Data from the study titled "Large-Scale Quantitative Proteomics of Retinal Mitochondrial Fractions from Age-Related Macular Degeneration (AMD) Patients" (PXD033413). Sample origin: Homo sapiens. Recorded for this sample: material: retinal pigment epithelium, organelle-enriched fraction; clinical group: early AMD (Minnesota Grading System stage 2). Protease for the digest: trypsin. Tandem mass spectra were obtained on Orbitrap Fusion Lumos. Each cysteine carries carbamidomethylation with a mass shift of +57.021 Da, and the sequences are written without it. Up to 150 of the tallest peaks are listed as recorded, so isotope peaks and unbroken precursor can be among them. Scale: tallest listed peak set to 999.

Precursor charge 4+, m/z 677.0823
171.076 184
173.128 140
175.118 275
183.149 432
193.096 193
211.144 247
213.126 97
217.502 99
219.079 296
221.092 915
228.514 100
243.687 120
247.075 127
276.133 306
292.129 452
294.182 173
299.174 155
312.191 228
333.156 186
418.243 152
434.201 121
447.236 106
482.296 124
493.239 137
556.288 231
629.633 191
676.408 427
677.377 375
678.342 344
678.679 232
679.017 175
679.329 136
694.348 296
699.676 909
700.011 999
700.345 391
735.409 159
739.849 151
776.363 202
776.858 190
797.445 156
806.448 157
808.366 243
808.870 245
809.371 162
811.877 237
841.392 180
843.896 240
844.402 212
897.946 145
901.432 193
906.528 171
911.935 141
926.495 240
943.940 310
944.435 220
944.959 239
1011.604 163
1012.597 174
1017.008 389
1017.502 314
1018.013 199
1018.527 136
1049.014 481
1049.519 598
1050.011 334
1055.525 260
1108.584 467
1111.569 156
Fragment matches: y1 (175.12) | y4 (434.20) | y6 (694.35) | y7 (841.39) | y13^2 (739.85) | y14^2 (808.37) | y15^2 (843.90) | y17^2 (943.94) | y17^3 (629.63) | y19^2 (1049.01) | y19^3 (699.68) | b2 (221.09) | b3 (292.13) | y14-64^2 (776.36) | y19-64^2 (1017.01) | a2 (193.10) | internal-GAF (276.13) | internal-PIT-18 (294.18) | internal-PIT (312.19) | internal-GAFG (333.16) | internal-PITVA (482.30) | y19^3 isotope (700.01) | y19^3 2nd isotope (700.35) | y14-64^2 isotope (776.86) | y14^2 isotope (808.87) | y14^2 2nd isotope (809.37) | y15^2 isotope (844.40) | y17^2 isotope (944.44) | y19-64^2 isotope (1017.50) | y19^2 isotope (1049.52)
Candidates, best first:
1) YGAFGLPITVAHVDGQTHM(+15.99)LFGSDR	very likely
PTMs: oxidation on M19
Elemental formula: C121H181N33O36S
Monoisotopic mass: 2704.3068 Da
Precursor error: -2.5 ppm
Explained intensity: 55%
Bond coverage: 11 of 24
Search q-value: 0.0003
From protein: Glutathione S-transferase kappa 1 (GSTK1, Q9Y2Q3)
Protein positions: 178-202